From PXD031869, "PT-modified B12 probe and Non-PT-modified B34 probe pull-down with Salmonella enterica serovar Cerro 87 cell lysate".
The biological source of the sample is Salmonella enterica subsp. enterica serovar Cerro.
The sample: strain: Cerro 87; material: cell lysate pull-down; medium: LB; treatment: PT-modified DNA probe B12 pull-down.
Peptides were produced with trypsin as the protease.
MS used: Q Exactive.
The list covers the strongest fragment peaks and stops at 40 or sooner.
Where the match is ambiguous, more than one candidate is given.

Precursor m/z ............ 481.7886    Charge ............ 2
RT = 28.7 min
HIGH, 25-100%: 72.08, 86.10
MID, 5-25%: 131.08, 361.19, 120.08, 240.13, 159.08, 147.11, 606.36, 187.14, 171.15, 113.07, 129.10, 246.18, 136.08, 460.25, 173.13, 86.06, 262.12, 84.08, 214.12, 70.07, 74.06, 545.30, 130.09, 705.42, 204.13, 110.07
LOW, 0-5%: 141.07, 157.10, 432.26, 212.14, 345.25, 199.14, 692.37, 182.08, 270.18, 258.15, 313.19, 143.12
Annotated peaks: 147.11 is y1 +K, 246.18 is y2 +V, 345.25 is y3 +V, 606.36 is y5 +NF, 705.42 is y6 +V, 159.08 is b2 +GT, 258.15 is b3 +V, 129.10 is y1-H2O, 130.09 is y1-NH3, 141.07 is b2-H2O, 240.13 is b3-H2O, 131.08 is a2, 171.15 is VV-CO internal, 199.14 is VV internal, 214.12 is VN internal, 262.12 is NF internal, 313.19 is VVN internal, 361.19 is VNF internal, 460.25 is VVNF internal, 72.08 is immonium V, 74.06 is immonium T, 84.08 is immonium K-NH3, 120.08 is immonium F
Proposed peptide: GTVVNFVVK [99%]
Formula: C45H75N11O12
Theoretical neutral mass: 961.5597 Da
Intensity explained: 66%
Order not fixed by the main ion series: G1-T2, N5-F6